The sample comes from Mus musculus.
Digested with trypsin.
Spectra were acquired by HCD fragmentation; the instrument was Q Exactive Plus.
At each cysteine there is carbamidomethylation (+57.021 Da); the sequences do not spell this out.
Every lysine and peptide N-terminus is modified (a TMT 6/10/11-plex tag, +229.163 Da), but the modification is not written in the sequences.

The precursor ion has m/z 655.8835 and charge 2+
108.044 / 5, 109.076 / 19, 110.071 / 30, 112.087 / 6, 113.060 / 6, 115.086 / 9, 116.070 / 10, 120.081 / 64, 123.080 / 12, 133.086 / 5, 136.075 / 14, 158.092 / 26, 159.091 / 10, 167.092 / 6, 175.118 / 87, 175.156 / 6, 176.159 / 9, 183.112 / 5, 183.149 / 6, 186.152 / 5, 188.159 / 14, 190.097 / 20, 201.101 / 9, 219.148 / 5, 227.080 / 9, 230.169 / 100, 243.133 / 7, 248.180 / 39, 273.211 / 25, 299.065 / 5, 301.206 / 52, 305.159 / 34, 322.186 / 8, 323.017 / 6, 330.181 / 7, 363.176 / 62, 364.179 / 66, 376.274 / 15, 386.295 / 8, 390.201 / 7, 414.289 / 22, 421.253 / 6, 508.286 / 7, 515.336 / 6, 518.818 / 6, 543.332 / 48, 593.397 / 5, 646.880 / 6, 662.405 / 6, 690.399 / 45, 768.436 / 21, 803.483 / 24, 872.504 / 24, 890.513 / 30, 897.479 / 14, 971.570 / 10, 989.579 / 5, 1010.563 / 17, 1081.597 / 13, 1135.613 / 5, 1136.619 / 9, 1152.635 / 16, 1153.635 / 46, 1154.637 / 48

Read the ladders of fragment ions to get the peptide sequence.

The precursor at m/z 655.8835, charge 2+, has a neutral mass of 1309.752 Da.

y series, read from the C-terminus, starting from water plus a proton (19.018):
y1 175.118: +156.100 = R
y2 322.186: +147.068 = F
y3 421.253: +99.067 = V
y4 508.286: +87.033 = S
y6 768.436: +260.150 = a mass that would fit F + L/I
y7 897.479: +129.043 = E
y8 1010.563: +113.084 = L/I
Beyond the last y ion, up to the whole peptide (MH+): 300.20 = A with the terminal +229.16

We read the b series from the N-terminus, starting from a proton (1.007):
b1 301.206: +300.199 = A with the terminal +229.16
b2 414.289: +113.083 = L/I
b3 543.332: +129.043 = E
b4 690.399: +147.067 = F
b5 803.483: +113.084 = L/I
b6 890.513: +87.030 = S
b7 989.579: +99.066 = V
Interval from the last b ion to the full peptide (MH+ less H2O): 303.17 = a mass that would fit F + R

The peptide comes out as AIEFLSVFR, calculated mass 1309.760 Da. The steps do not tell L from I, so the letters chosen there are not shown by the ladders.

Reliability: 0.99
Assignments: imm R-NH3 112.09, imm F 120.08, y1-NH3 158.09, y1 175.12, cleaved tag 230.17, int(IE) 243.13, a1 273.21, b1 301.21, y2-NH3 305.16, y2 322.19, a2 386.30, int(IEF) 390.20, b2 414.29, y3 421.25, y4 508.29, a3 515.34, b3 543.33, p-H2O(2+) 646.88, a4 662.41, b4 690.40, y6 768.44, b5 803.48, b6-H2O 872.50, b6 890.51, y7 897.48, b7-H2O 971.57, b7 989.58, y8 1010.56